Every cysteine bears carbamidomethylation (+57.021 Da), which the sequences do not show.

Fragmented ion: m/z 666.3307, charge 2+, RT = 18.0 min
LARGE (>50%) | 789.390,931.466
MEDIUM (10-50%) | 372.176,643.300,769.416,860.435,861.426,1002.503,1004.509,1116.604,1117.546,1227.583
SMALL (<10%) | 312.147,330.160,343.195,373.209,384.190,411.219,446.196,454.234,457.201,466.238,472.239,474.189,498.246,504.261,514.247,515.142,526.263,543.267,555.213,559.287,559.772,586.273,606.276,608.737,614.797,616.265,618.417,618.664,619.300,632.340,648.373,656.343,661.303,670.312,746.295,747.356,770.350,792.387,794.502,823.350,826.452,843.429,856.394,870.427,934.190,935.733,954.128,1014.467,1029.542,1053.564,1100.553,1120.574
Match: ESIAAAPSSELEK 0.90
Modifications: none | Formula: C56H94N14O23 | Calculated monoisotopic mass: 1330.6616 Da | Precursor mass error: -11.1 ppm | Backbone bonds with an ion: 4 of 12 | Stretches of unproven order: E1-I3, P7-K13
Identified fragments:
| m/z | ion |
|---|---|
| 312.147 | b3-18 |
| 330.160 | b3 |
| 343.195 | int(SIAA) |
| 372.176 | int(ELE) |
| 454.234 | b5-18 |
| 466.238 | y9^2 |
| 472.239 | b5 |
| 514.247 | int(PSSEL) |
| 543.267 | b6 |
| 789.390 | y7 |
| 860.435 | y8 |
| 931.466 | y9 |
| 1002.503 | y10 |

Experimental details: Organism: Periconia digitata. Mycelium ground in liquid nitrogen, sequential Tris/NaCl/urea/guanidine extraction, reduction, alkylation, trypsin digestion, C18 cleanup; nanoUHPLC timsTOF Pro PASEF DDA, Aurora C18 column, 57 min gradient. Recorded for this sample: strain: Y3 (CNCM I-4278); material: mycelium. Peptides were produced with trypsin as the protease. Instrument: timsTOF Pro.